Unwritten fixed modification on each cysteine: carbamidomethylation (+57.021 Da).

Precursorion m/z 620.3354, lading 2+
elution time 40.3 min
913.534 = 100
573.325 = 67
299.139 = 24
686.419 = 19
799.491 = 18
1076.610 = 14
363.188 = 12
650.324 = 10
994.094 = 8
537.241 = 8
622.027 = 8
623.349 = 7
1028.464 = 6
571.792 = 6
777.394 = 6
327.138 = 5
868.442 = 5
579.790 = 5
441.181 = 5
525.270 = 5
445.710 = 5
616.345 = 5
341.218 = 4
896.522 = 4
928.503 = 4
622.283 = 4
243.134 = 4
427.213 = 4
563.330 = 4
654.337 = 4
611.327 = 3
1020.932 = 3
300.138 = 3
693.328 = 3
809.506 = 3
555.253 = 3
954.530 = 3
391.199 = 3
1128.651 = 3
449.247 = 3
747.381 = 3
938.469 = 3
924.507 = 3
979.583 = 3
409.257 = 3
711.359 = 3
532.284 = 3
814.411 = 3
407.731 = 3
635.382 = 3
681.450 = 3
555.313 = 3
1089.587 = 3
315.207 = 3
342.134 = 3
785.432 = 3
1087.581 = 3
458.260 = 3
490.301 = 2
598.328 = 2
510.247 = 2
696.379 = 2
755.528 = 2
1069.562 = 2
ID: YYNILPLSEK
Probability: 99%
Mods: none | Elemental formula: C59H90N12O17 | Calculated monoisotopic mass: 1238.6547 Da | Error: +1.3 ppm | Share of listed intensity explained: 64% | Cleavages seen: 6 of 9 | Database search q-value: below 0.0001 | Protein: DUF2490 domain-containing protein (SAMN05444388_113111, A0A1M5UDW6) | Protein positions: 35-44
Matched peaks: a2 (299.14), b2 (327.14), int. NIL (341.22), y3 (363.19), int. YNI (391.20), b3 (441.18), y4-H2O (458.26), b4-NH3 (537.24), y5-H2O (555.31), y5 (573.33), p-H2O(2+) (611.33), b5-NH3 (650.32), y6 (686.42), b6-NH3 (747.38), y7 (799.49), y8-NH3 (896.52), y8 (913.53), y9 (1076.61)

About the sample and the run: This one is from Flavobacterium johnsoniae. enzyme=trypsin. Note that the instrument was timsTOF Pro.